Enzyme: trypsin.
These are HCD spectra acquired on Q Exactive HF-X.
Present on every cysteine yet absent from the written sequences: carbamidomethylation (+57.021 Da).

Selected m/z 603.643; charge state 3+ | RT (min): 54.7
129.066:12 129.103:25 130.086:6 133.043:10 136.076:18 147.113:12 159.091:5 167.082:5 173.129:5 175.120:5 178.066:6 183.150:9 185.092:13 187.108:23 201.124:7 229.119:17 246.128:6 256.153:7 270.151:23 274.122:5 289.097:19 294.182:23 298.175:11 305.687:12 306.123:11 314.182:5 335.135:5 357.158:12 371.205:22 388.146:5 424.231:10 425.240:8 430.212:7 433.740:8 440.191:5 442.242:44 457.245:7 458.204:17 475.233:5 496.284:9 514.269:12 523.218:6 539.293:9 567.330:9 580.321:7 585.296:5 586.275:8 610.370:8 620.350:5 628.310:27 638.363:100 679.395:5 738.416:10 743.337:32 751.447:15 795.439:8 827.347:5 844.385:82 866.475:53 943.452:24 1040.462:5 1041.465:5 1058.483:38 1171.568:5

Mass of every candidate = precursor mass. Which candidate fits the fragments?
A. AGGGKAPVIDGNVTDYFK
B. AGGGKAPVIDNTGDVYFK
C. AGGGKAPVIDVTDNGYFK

Pick C, AGGGKAPVIDVTDNGYFK. b and y ions matched to peaks: 16 for A, 16 for B and 19 for C.

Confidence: 0.99
Explained peaks: 129.066 (b2) | 129.103 (y1-H2O) | 130.086 (y1-NH3) | 136.076 (Y immonium) | 147.113 (y1) | 173.129 (internal-VT-CO) | 201.124 (internal-VT) | 229.119 (internal-ID) | 270.151 (b7²⁺) | 294.182 (y2) | 314.182 (internal-GGKA) | 335.135 (internal-NGY) | 371.205 (b5) | 388.146 (internal-TDNG) | 424.231 (b6-H2O) | 425.240 (internal-PVID) | 433.740 (b10²⁺) | 442.242 (b6) | 457.245 (y3) | 514.269 (y4) | 539.293 (b7) | 610.370 (a8) | 620.350 (b8-H2O) | 628.310 (y5) | 638.363 (b8) | 743.337 (y6) | 751.447 (b9) | 844.385 (y7) | 866.475 (b10) | 943.452 (y8) | 1040.462 (y9-H2O) | 1041.465 (y9-H2O iso1) | 1058.483 (y9) | 1171.568 (y10)